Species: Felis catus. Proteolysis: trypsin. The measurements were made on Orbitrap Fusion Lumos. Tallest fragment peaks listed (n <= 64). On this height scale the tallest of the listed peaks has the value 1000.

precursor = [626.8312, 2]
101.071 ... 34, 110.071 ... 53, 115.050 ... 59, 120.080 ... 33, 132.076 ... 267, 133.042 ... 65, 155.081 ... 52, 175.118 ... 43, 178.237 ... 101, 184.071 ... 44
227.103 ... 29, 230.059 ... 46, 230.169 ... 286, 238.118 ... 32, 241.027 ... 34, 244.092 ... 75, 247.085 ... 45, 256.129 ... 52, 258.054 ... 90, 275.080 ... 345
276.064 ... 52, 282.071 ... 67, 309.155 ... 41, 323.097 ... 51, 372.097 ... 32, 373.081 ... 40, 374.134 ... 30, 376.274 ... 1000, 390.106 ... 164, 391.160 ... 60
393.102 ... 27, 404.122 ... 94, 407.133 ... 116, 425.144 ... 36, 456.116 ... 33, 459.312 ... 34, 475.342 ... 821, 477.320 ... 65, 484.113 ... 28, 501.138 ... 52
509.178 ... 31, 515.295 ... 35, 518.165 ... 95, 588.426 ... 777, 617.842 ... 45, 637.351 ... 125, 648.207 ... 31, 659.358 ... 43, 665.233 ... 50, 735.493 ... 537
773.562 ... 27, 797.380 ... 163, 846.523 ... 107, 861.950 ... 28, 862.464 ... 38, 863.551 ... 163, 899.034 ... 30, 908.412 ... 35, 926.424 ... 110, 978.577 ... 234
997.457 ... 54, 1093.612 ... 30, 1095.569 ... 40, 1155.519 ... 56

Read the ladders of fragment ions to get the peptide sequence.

The precursor has m/z 626.8312 and charge 2+, which gives a neutral mass of 1251.648 Da.

y series, read from the C-terminus, starting from water plus a proton (19.018):
y1 376.274: +357.256 = K(+229.16)
y2 475.342: +99.068 = V
y3 588.426: +113.084 = L/I
y4 735.493: +147.067 = F
y5 863.551: +128.058 = Q
y6 978.577: +115.026 = D
MH+ exceeds the last y ion by 274.08, corresponding to a gap, perhaps C(+57.02) + N

In the b series, reading runs from the N-terminus and begins at a proton (1.007):
b2 275.080: +274.073 = a gap, perhaps C(+57.02) + N
b3 390.106: +115.026 = D
b4 518.165: +128.059 = Q
b5 665.233: +147.068 = F
From the last b ion to the whole peptide (MH+, less water): 569.41 = an open gap

What the steps support is <gap 274.073>DQFLVK(tmt); they leave the rest open. Any L could be I.

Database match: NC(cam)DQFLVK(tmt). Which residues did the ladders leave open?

NC(cam) weighs 274.074, for the gap of 274.073.
Its calculated mass is 1251.648 Da, and the precursor gives 1251.648.

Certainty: 99%
Fragment annotation: y1 +K(tmt) at 376.27, y2 +V at 475.34, y3 +L at 588.43, y4 +F at 735.49, y5 +Q at 863.55, y6 +D at 978.58, b2 +NC(cam) at 275.08, b3 +D at 390.11, b4 +Q at 518.17, b5 +F at 665.23, y5-NH3 at 846.52, b2-NH3 at 258.05, b3-H2O at 372.10, b3-NH3 at 373.08, b4-NH3 at 501.14, b5-NH3 at 648.21, a2 at 247.09, int(DQ) at 244.09, int(C(cam)D) at 276.06, int(DQF) at 391.16, int(C(cam)DQ) at 404.12, Q immonium at 101.07, F immonium at 120.08, C(cam) immonium at 133.04, whole tag at 230.17